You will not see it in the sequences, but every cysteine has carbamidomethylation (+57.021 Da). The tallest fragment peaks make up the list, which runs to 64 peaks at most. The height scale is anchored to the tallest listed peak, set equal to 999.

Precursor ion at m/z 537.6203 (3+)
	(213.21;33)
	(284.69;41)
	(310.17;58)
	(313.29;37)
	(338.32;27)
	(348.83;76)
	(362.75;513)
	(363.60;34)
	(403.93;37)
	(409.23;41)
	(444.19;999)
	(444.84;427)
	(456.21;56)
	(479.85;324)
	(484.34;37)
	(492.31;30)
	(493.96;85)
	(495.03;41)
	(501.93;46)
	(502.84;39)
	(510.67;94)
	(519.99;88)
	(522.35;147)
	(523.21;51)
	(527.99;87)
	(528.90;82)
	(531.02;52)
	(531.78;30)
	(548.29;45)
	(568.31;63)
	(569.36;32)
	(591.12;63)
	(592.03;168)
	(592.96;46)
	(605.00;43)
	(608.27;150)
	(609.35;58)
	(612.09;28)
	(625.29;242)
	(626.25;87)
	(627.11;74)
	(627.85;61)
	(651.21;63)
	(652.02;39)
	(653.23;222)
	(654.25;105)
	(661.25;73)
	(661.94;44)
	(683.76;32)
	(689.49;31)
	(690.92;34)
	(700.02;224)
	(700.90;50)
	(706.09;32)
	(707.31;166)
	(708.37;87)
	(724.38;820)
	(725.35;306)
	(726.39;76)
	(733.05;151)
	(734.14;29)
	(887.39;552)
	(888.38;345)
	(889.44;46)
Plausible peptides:
- IVVNAAGVYADDIYK, firm
PTMs: none; Formula: C74H115N17O23; Precursor error: +2.4 ppm; Matched intensity: 61%; Bonds covered: 7 of 14; Precursor neutral mass: 1609.839 Da
Peaks accounted for: 213.21 is b2, 310.17 is y2, 362.75 is b8^2, 409.23 is b4-NH3, 444.19 is y7^2 or b9^2, 479.85 is b10^2, 493.96 is y8^2, 522.35 is y9^2, 568.31 is b6, 608.27 is b7-NH3, 609.35 is b7-NH3 M+1, 625.29 is b7, 626.25 is b7 M+1, 653.23 is y5, 654.25 is y5 M+1, 700.02 is y13^2, 707.31 is y6-NH3 or b8-NH3, 724.38 is y6 or b8, 733.05 is b14^2, 887.39 is y7 or b9

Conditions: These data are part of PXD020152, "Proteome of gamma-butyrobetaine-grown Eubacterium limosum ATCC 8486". Material from Eubacterium limosum was analysed. Cells lysed (RIPA, urea/thiourea), TCA precipitated, reduced, alkylated, trypsin digested; online 2D LC (high-pH C18 in 8 fractions, then low-pH C18) on Orbitrap Fusion, data-dependent MS/MS. Experimental condition: strain: ATCC 8486; genome: CP019962.1; material: cells; treatment: gamma-butyrobetaine as growth substrate; dose: 50 mM; medium: defined anaerobic low salt medium. Enzymatic digestion was performed using trypsin. Instrument of acquisition: Orbitrap Fusion. Fragment masses are of low resolution, good to about 0.5 m/z.